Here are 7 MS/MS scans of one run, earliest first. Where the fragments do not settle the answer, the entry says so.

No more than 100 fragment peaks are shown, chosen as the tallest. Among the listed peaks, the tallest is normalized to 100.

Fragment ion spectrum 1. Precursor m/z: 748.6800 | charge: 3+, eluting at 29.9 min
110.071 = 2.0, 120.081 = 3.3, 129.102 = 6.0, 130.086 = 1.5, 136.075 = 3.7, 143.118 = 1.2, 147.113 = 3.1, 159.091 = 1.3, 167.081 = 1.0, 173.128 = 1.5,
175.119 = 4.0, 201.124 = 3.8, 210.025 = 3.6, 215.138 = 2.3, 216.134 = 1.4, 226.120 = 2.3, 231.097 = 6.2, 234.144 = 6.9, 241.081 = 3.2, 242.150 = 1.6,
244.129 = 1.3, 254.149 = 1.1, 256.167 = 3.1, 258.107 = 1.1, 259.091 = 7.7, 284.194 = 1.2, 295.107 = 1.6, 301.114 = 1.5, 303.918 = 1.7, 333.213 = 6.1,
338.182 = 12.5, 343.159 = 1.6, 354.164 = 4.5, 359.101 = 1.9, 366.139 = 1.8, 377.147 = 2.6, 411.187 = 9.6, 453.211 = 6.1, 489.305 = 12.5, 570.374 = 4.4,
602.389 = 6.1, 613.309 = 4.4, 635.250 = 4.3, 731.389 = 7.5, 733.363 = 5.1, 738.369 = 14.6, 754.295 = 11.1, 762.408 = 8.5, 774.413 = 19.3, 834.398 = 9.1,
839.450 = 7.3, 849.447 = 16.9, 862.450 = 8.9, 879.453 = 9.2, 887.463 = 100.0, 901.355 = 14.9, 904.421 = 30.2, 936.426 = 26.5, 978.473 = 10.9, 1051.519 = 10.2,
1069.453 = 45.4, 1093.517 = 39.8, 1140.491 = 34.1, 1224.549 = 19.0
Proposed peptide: EELGM(+15.99)SLDKMDESC(+57.02)LGVVSK picked at isotope +1 (confidence 98%)
Mods: oxidation on M5 and carbamidomethylation on C14 | Residues whose order the peaks leave open: G4-M5, S6-K9, D11-E12, G16-V17
Fragment annotation: 129.102 (y1-H2O), 130.086 (y1-NH3), 147.113 (y1), 216.134 (y2-H2O), 231.097 (a2), 234.144 (y2), 241.081 (b2-H2O), 256.167 (int(GVV)), 259.091 (b2), 333.213 (y3), 354.164 (b3-H2O), 411.187 (b4-H2O), 489.305 (y5), 602.389 (y6), 762.408 (y7), 834.398 (y15^2), 849.447 (y8), 936.426 (y17^2), 1093.517 (y10), 1224.549 (y11)

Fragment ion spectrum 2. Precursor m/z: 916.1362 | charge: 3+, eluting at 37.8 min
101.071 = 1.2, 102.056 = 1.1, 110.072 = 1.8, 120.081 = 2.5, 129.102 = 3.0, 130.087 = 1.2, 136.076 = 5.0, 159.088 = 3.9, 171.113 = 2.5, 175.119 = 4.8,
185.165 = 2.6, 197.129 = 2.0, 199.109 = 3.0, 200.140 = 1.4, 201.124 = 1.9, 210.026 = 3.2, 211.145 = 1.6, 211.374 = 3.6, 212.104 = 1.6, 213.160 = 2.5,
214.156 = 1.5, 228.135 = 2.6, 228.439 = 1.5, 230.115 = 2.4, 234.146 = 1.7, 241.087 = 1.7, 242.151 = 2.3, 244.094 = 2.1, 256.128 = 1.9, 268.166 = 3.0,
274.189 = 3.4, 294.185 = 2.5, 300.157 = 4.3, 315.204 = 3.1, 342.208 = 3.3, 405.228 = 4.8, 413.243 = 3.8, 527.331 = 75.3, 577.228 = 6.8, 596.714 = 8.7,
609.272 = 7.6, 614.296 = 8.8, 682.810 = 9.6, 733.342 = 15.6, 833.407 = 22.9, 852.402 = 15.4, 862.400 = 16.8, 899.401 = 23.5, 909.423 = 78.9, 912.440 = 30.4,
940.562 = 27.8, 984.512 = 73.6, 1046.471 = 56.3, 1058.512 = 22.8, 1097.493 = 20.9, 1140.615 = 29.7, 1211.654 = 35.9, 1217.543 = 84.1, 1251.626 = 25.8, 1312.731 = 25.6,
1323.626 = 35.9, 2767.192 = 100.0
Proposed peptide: TPTLQEYGSNLTQTAAEGKLDPVVGR picked at isotope +1 (confidence 45%); TPTLQEYGSN(+0.98)LTQTAAEGKLDPVVGR (confidence 35%); TPTLQEYGSNLTQ(+0.98)TAAEGKLDPVVGR (confidence 10%)
The 1 Da shift has two readings: isotope or deamidation.
Fragment annotation (top candidate): 101.071 (Q immonium), 102.056 (E immonium), 136.076 (Y immonium), 171.113 (a2), 175.119 (y1), 199.109 (b2), 300.157 (b3), 413.243 (b4), 527.331 (y5), 833.407 (b7), 940.562 (y9), 1312.731 (y13)

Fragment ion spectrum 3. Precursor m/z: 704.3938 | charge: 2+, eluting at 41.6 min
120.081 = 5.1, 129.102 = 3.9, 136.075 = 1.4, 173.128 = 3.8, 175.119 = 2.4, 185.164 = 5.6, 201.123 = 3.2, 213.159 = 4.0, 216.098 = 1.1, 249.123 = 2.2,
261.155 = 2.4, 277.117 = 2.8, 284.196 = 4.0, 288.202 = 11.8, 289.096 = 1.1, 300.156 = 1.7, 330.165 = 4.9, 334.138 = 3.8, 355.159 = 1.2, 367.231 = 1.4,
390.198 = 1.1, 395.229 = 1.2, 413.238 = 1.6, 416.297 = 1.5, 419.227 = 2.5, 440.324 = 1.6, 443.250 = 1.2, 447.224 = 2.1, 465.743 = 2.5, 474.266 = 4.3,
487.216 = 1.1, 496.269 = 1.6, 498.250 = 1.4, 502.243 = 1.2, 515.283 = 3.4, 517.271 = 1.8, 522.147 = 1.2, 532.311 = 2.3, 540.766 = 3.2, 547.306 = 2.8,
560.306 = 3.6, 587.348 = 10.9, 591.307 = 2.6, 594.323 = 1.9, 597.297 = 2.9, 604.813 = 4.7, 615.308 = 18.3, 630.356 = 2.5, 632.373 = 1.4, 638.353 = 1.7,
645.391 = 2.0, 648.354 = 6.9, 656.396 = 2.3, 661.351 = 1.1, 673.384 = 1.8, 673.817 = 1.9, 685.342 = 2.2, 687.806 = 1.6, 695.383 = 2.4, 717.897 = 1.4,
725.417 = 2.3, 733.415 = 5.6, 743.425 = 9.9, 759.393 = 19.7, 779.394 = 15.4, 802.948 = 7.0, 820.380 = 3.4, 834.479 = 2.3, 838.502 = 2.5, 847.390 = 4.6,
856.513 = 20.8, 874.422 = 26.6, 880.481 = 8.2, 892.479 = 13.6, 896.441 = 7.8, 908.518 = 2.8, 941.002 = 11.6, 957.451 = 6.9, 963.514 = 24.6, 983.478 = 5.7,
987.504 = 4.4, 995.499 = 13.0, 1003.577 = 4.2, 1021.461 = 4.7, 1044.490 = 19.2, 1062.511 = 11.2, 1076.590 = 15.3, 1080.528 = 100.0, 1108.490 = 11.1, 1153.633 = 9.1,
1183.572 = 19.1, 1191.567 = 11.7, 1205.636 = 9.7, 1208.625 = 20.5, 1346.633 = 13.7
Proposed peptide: SIEIAIMTTEGLK picked at isotope +2 (confidence 90%)
Mods: none | Residues whose order the peaks leave open: S1-I2, T9-K13
Fragment annotation: 129.102 (y1-H2O), 173.128 (a2), 201.123 (b2), 330.165 (b3), 390.198 (y7^2), 443.250 (b4), 547.306 (y5), 594.323 (y11-H2O^2), 648.354 (y6), 779.394 (y7), 892.479 (y8), 963.514 (y9), 1076.590 (y10), 1205.636 (y11)

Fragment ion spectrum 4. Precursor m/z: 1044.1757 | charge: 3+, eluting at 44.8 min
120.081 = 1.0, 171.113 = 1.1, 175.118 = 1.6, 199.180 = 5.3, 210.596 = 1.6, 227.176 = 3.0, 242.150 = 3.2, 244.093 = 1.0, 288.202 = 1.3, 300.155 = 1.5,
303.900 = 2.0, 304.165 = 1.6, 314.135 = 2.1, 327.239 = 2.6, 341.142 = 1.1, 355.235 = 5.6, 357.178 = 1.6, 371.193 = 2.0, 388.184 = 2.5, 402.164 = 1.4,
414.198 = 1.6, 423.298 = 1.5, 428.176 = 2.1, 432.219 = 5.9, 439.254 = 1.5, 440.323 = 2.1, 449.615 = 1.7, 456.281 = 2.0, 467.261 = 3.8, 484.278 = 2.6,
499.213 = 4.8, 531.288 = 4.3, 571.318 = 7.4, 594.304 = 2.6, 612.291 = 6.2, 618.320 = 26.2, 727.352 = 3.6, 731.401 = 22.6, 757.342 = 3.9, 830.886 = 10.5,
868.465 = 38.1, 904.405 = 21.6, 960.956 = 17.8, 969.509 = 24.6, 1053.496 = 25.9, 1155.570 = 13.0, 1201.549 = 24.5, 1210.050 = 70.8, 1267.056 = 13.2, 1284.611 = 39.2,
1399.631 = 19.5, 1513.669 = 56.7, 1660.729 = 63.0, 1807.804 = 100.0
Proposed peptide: LIAGLENPTDGQIFFNDEDATHLSVQER picked at isotope +1 (confidence 95%)
Mods: none | Residues whose order the peaks leave open: A3-G4, L5-N7, P8-D10, G11-Q12, D19-A20
Fragment annotation: 120.081 (F immonium), 171.113 (int(GL)), 175.118 (y1), 199.180 (a2), 227.176 (b2), 242.150 (int(QI)), 244.093 (int(EN)), 300.155 (int(GLE)), 304.165 (y2), 314.135 (int(PTD)), 327.239 (a4), 341.142 (int(ENP)), 355.235 (b4), 357.178 (int(LEN)), 371.193 (int(AGLE)), 414.198 (int(GLEN)), 428.176 (int(NPTD)), 432.219 (y3), 499.213 (int(PTDGQ)), 531.288 (y4), 618.320 (y5), 731.401 (y6), 757.342 (y13^2), 830.886 (y14^2), 868.465 (y7), 904.405 (y15^2), 960.956 (y16^2), 969.509 (y8), 1053.496 (y18^2), 1155.570 (y10), 1201.549 (y21-NH3^2), 1210.050 (y21^2), 1284.611 (y11), 1399.631 (y12), 1513.669 (y13), 1660.729 (y14), 1807.804 (y15)

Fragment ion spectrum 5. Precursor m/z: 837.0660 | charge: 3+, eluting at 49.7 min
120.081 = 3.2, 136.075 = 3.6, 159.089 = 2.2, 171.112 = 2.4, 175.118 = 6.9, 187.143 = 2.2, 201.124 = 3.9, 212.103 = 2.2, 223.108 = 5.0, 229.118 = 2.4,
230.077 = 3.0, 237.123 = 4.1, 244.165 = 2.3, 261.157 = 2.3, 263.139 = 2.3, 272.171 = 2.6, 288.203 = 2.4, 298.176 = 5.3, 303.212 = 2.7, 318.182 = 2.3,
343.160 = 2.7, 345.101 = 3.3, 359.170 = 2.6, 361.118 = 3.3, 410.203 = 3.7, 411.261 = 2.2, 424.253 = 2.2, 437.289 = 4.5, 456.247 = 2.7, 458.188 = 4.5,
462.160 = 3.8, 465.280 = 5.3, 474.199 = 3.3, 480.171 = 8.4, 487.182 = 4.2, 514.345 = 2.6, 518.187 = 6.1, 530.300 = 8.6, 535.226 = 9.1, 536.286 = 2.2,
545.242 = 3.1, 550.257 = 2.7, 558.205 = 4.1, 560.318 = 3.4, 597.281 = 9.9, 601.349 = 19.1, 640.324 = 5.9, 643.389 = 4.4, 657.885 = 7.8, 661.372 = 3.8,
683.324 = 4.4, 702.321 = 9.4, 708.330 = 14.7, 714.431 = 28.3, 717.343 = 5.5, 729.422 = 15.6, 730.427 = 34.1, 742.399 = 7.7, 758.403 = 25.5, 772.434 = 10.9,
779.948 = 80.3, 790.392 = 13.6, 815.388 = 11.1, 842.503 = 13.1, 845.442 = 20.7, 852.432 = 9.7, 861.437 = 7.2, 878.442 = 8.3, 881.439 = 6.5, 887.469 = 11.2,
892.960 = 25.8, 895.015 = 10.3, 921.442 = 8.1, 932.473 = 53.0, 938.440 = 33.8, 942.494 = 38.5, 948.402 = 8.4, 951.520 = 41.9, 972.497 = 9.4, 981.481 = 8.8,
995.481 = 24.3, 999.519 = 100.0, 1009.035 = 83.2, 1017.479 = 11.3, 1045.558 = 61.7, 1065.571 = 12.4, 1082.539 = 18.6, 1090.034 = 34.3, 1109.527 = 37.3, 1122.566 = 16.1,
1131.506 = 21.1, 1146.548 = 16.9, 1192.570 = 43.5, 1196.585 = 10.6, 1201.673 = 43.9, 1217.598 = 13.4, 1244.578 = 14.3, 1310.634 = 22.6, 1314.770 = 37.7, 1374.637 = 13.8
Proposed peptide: SYNDMLPSILNNM(+15.99)GPDSLNQLR picked at isotope +1 (confidence 99%)
Mods: oxidation on M13 | Residues whose order the peaks leave open: S1-D4, M5-L6, P7-L10, N19-Q20
Fragment annotation: 136.075 (Y immonium), 175.118 (y1), 223.108 (a2), 288.203 (y2), 298.176 (int(LPS)), 361.118 (int(NDM)), 411.261 (int(LPSI)), 462.160 (b4-H2O), 474.199 (int(NDML)), 480.171 (b4), 530.300 (y4), 643.389 (y5), 730.427 (y6), 845.442 (y7), 892.960 (y16^2), 942.494 (y8), 999.519 (y9), 1146.548 (y10), 1310.634 (y12-CH4SO), 1374.637 (y12)

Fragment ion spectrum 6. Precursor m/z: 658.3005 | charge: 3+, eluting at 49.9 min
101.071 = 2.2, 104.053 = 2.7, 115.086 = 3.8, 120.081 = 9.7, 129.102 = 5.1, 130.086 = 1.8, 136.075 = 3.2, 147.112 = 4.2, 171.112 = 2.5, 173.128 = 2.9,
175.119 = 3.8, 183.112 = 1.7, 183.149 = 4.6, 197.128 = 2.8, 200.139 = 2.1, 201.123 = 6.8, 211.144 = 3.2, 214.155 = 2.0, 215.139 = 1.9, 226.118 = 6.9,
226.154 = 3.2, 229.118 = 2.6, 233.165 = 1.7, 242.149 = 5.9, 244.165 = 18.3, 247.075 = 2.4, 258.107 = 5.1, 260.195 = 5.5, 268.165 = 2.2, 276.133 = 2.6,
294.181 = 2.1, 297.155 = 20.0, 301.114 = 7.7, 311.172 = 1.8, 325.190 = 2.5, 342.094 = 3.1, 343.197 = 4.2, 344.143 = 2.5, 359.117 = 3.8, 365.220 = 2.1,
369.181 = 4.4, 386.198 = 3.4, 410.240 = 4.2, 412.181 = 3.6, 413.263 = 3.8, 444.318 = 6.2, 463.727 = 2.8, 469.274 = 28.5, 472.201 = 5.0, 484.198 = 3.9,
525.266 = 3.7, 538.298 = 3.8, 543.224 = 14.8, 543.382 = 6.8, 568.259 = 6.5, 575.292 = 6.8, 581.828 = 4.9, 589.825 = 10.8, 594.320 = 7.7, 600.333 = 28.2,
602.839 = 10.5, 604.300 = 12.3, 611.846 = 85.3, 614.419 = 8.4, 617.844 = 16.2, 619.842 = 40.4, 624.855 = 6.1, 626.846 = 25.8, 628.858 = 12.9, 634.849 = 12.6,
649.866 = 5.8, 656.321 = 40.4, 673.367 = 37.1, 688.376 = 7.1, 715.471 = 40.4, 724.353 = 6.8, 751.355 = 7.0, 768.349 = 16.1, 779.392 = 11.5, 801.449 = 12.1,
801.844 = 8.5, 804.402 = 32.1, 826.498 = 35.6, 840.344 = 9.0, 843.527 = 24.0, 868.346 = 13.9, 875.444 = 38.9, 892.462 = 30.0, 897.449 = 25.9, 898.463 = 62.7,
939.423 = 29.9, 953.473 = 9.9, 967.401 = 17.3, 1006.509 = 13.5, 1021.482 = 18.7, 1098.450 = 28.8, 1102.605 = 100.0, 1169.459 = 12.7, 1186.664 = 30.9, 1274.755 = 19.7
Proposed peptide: AADLDVC(+57.02)TVMAMGFPQPK, carrying a sodium ion in place of a proton (+21.982 Da) at an undetermined site (confidence 90%)
Fragment annotation: 101.071 (Q immonium), 104.053 (M immonium), 115.086 (a2), 120.081 (F immonium), 129.102 (y1-H2O), 130.086 (y1-NH3), 147.112 (y1), 226.154 (y2-H2O), 244.165 (y2), 258.107 (b3), 469.274 (y4), 673.367 (y6), 724.353 (y13-H2O^2), 801.844 (y14^2), 804.402 (y7), 840.344 (a8), 868.346 (b8), 875.444 (y8), 939.423 (a9), 967.401 (b9), 1098.450 (b10)

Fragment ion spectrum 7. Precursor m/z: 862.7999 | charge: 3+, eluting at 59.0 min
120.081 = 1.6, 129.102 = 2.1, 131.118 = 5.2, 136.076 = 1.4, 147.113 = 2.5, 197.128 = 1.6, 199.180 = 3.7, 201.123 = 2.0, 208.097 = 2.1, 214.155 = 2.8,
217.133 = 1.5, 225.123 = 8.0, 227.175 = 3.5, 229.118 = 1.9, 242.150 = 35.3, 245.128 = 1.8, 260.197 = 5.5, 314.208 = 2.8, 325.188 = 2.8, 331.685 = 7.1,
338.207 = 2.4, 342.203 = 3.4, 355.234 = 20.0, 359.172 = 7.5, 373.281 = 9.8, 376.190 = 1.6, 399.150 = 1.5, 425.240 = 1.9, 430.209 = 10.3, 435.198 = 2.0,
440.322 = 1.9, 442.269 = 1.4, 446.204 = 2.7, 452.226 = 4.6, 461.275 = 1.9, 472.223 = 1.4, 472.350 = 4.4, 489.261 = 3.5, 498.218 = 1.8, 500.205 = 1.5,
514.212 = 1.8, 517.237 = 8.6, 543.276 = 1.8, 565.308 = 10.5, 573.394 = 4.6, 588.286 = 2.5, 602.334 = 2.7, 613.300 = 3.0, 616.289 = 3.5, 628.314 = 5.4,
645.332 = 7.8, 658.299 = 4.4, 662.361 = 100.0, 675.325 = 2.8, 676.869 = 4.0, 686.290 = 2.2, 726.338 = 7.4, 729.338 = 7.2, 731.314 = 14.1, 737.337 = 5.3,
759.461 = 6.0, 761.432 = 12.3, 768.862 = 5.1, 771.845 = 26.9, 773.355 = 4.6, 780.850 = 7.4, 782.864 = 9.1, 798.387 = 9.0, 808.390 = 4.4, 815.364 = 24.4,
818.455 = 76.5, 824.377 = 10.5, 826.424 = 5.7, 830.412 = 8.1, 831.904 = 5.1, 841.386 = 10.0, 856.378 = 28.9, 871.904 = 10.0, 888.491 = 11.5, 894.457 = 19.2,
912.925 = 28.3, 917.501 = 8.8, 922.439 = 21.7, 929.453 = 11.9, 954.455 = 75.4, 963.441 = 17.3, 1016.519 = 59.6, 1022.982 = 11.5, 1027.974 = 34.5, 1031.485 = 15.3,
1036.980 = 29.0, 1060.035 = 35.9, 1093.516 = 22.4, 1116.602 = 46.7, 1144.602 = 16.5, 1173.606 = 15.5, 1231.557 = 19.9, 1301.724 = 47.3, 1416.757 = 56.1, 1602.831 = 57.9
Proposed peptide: LQLLSPFNAWN(+0.98)GKDIEDATVLIK (confidence 99%)
Mods: deamidation on N11 | Residues whose order the peaks leave open: L1-Q2, P6-F7, N8-A9, G12-K13, D14-I15, D17-A18
Fragment annotation: 120.081 (F immonium), 129.102 (y1-H2O), 147.113 (y1), 214.155 (a2), 225.123 (b2-NH3), 242.150 (b2), 260.197 (y2), 314.208 (y6-NH3^2), 338.207 (b3-NH3), 355.234 (b3), 359.172 (int(PFN)), 373.281 (y3), 430.209 (int(PFNA)), 442.269 (int(QLLS)), 446.204 (int(SPFN)), 472.350 (y4), 573.394 (y5), 616.289 (int(PFNAW)), 731.314 (int(PFNAWN(+0.98))), 759.461 (y7), 888.491 (y8), 894.457 (y16^2), 1016.519 (y18^2), 1060.035 (y19^2), 1116.602 (y10), 1301.724 (y12), 1416.757 (y13), 1602.831 (y14)

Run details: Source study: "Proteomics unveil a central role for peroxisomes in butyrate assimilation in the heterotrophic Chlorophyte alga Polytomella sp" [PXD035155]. Material from Polytomella sp. SAG 198.80 was analysed. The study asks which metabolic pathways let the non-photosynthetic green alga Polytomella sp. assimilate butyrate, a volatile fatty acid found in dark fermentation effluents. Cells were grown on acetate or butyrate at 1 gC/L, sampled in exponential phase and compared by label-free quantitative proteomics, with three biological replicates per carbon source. Sample details: strain: SAG 198.80; material: cells; medium: HBP medium with butyrate (1 gC/L); time: exponential growth phase. enzyme=trypsin. The experiment used Q Exactive HF as its mass spectrometer.